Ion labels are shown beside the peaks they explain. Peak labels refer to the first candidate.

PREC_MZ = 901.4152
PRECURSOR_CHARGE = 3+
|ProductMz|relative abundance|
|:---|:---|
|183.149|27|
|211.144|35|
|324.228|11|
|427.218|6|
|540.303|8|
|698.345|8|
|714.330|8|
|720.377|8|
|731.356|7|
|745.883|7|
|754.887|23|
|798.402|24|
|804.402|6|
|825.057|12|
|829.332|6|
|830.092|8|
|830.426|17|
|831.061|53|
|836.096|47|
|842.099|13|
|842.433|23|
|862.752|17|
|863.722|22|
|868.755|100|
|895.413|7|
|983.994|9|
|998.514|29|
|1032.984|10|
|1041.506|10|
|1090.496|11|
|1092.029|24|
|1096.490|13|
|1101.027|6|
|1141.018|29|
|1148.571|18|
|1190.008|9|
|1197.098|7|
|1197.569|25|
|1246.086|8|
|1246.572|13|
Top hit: no confident match
Precursor neutral mass: 2701.224 Da

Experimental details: The study's record names Saccharomyces cerevisiae and Homo sapiens. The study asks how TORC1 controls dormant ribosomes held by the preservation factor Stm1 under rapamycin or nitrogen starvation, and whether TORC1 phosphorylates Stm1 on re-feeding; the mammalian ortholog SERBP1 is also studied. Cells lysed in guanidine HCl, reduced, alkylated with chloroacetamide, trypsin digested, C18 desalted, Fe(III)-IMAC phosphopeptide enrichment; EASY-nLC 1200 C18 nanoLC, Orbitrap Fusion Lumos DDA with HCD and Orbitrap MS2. Instrument: Orbitrap Fusion Lumos.